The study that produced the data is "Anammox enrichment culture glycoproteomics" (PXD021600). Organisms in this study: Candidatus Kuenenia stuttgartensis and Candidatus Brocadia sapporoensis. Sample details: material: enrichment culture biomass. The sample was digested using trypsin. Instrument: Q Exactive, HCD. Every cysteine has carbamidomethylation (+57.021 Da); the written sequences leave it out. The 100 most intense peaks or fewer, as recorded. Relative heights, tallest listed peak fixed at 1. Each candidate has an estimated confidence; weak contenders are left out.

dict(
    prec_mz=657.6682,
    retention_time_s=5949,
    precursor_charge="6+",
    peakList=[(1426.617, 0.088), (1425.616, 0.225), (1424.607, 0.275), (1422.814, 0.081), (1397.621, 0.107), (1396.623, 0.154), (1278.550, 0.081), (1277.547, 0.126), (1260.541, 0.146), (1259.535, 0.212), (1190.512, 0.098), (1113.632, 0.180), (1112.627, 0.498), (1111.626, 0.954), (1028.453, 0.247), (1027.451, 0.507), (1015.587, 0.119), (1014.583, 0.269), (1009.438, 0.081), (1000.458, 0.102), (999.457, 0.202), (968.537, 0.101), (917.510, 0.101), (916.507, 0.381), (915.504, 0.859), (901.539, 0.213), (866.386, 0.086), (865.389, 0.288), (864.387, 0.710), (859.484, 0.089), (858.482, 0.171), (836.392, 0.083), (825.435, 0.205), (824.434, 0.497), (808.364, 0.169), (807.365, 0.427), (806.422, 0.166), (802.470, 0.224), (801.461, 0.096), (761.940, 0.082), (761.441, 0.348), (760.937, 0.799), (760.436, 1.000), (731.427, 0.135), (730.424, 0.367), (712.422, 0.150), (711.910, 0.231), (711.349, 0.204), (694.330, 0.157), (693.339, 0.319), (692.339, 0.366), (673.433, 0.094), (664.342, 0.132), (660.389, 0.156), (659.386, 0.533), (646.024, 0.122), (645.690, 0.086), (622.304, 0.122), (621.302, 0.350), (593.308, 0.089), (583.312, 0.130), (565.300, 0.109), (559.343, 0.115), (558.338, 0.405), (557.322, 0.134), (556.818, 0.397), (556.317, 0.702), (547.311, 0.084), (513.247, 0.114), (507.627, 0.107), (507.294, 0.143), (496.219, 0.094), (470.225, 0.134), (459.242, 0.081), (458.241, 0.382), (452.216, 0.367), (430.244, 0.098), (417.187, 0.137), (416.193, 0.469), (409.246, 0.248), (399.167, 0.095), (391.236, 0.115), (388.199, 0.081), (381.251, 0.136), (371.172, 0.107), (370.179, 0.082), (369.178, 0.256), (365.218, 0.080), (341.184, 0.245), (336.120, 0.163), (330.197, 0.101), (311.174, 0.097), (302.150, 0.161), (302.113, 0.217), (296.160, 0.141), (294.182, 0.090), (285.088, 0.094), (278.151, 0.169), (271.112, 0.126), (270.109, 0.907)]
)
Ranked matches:
1. TRAEYAN[+0.9840]GYYSFPGDVTLPGFNPPTIPVGGAATGTRPK (confidence 99%)
Modifications: deamidation on N7; Chemical formula: C179H266N46O55; Calculated monoisotopic mass: 3939.9432 Da; Precursor mass error: +5.7 ppm; Intensity explained: 81%; Bonds covered: 19 of 37; Measured neutral mass: 3939.966 Da; Residues whose order the peaks leave open: T1-E4, P13-L18, P19-N22, P24-I26, P27-V28, G34-K38
Fragment ions: internal PGD at 270.109, internal PGD iso1 at 271.112, internal PPT-H2O at 278.151, internal PPT at 296.160, b5-H2O^2 at 302.150, internal PVGG at 311.174, y6^2 at 330.197, internal N[+0.9840]GY at 336.120, internal PGDV at 369.178, internal PGDV iso1 at 370.179, internal PPTI at 409.246, internal PGFN at 416.193, a4 at 430.244, b4 at 458.241, b4 iso1 at 459.242, internal PGDVT at 470.225, y16^3 at 507.294, y16^3 iso1 at 507.627, internal PGFNP at 513.247, y12-H2O^2 at 547.311, y12^2 at 556.317, y12^2 iso1 at 556.818, y12^2 iso2 at 557.322, y5 at 558.338, y5 iso1 at 559.343, internal PGDVTL at 583.312, a5 at 593.308, b5 at 621.302, b5 iso1 at 622.304, y20^3 at 645.690, y20^3 iso1 at 646.024, y6 at 659.386, y6 iso1 at 660.389, a6 at 664.342, b6 at 692.339, b6 iso1 at 693.339, y15^2 at 711.910, y7 at 730.424, y7 iso1 at 731.427, y16^2 at 760.436, y16^2 iso1 at 760.937, y16^2 iso2 at 761.441, y16^2 iso3 at 761.940, y8 at 801.461, b7 at 807.365, b7 iso1 at 808.364, a8 at 836.392, y9 at 858.482, y9 iso1 at 859.484, b8 at 864.387, b8 iso1 at 865.389, b8 iso2 at 866.386, y10 at 915.504, y10 iso1 at 916.507, y10 iso2 at 917.510, a9 at 999.457, a9 iso1 at 1000.458, b9-H2O at 1009.438, b9 at 1027.451, b9 iso1 at 1028.453, y12 at 1111.626, y12 iso1 at 1112.627, y12 iso2 at 1113.632, b10 at 1190.512, b11-H2O at 1259.535, b11-H2O iso1 at 1260.541, b11 at 1277.547, b11 iso1 at 1278.550, a12 at 1396.623, a12 iso1 at 1397.621, y15 at 1422.814, b12 at 1424.607, b12 iso1 at 1425.616, b12 iso2 at 1426.617